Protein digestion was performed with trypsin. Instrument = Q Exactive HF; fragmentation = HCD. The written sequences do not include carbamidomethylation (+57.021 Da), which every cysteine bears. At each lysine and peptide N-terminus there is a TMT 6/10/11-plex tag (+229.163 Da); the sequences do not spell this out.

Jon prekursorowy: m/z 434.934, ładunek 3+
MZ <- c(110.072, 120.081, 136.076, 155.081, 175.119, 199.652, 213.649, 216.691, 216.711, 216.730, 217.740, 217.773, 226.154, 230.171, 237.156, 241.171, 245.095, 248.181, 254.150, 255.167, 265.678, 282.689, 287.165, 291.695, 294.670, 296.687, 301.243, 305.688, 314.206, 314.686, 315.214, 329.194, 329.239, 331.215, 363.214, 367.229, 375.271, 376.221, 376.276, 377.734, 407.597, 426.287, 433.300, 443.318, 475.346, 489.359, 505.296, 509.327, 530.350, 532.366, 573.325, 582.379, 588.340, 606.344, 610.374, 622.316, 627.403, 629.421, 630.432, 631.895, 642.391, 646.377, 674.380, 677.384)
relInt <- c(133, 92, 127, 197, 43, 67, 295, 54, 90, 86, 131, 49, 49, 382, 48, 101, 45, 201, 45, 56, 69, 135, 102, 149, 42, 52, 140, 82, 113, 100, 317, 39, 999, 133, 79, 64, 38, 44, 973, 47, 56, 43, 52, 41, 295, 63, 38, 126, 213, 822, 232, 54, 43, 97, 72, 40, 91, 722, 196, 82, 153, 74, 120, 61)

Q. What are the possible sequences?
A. VPM(ox)TPGVK
P(correct): 0.99

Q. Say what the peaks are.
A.
155.081: internal PG
230.171: whole tag
245.095: internal PM(ox)
254.150: internal PGV
301.243: a1
315.214: y4^2
329.239: b1
376.276: y1
426.287: b2
475.346: y2
509.327: b3-64
532.366: y3
573.325: b3
610.374: b4-64
629.421: y4
646.377: a4
674.380: b4
Another precursor seems to contribute: FQTAPPGK, charge 3, m/z 435.26; its peaks: y2 433.300, b2 505.296, y3 530.350, b3 606.344, y4 627.403, b4 677.384